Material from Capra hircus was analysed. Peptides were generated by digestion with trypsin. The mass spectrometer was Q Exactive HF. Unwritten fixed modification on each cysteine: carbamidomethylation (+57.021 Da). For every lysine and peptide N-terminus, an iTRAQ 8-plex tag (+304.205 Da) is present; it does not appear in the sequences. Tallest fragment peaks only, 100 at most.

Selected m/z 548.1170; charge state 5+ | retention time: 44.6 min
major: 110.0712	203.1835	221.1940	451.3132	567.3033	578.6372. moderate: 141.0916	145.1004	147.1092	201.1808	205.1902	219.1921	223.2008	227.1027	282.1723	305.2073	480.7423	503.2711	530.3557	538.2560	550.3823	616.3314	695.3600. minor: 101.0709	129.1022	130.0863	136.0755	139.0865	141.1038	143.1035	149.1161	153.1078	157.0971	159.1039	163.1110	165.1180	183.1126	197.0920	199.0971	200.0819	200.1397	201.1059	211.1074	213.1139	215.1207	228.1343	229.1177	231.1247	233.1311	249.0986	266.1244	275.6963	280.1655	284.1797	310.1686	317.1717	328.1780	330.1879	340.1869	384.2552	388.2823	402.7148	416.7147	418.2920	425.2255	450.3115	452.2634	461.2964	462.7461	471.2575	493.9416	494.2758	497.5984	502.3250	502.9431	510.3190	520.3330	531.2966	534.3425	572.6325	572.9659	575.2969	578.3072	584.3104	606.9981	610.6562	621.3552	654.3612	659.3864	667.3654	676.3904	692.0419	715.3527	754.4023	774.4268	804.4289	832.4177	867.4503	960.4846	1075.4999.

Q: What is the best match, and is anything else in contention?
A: FDQHQN(deam)KPEILNLVK
Match confidence: almost certain

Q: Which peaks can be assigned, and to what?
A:
101.0709 → immonium Q
110.0712 → immonium H
275.6963 → y2++
340.1869 → internal PEI
416.7147 → b4++
451.3132 → y1
480.7423 → b5++
503.2711 → b7+++
538.2560 → b6++
550.3823 → y2
567.3033 → b2
578.6372 → b9+++
616.3314 → b10+++
667.3654 → a3
676.3904 → internal QN(deam)K
692.0419 → b12+++
695.3600 → b3
754.4023 → b7++
774.4268 → internal N(deam)KPE
804.4289 → a4
832.4177 → b4
867.4503 → b9++
960.4846 → b5
1075.4999 → b6